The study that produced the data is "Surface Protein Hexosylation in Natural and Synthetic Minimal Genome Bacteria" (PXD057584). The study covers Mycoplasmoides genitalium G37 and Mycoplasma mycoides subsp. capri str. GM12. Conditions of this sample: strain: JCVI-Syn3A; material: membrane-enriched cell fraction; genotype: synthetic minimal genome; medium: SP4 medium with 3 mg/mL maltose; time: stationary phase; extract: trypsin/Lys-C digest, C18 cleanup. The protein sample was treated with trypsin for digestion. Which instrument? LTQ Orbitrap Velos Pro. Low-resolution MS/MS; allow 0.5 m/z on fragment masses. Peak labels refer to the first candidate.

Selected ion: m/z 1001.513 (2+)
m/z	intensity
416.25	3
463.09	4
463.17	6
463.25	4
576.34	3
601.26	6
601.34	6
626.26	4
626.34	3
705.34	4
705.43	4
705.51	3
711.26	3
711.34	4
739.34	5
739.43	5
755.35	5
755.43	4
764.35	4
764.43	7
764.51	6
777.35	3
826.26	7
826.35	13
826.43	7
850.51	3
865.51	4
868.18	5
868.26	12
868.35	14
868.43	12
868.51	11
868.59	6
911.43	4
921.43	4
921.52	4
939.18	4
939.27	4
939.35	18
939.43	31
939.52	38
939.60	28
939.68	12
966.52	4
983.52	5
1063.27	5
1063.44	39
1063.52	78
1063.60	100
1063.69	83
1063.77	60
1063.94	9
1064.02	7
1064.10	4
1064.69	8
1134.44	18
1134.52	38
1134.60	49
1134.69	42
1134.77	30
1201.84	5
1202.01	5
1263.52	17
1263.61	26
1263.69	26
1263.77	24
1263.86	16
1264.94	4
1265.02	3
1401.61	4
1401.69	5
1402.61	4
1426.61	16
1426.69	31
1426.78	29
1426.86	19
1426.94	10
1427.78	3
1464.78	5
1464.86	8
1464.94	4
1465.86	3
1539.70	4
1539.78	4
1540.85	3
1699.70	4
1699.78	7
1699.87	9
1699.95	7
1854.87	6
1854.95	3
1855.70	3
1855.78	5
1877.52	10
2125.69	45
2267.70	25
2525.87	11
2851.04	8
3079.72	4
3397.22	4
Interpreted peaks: 416.25 [y4], 463.17 [b4], 576.34 [b5], 601.34 [y6], 711.34 [a6], 739.43 [b6], 764.43 [y7], 850.51 [b7-H2O], 865.51 [y8], 868.35 [b7], 911.43 [a8], 921.43 [b8-H2O], 939.52 [b8], 966.52 [y9], 1063.60 [y10], 1134.60 [y11], 1263.61 [y12], 1401.69 [b12], 1402.61 [b12 M+1], 1426.69 [y13], 1539.78 [y14], 1540.85 [y14 M+1], 1699.87 [b15]
Putative IDs:
1) IDYALYEAPTTYGQIGVK: secure
Mods: none | Formula: C93H140N20O29 | Calculated monoisotopic mass: 2001.0095 Da | Matched intensity: 25% | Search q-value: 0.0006 | Termini: one end was not made by the enzyme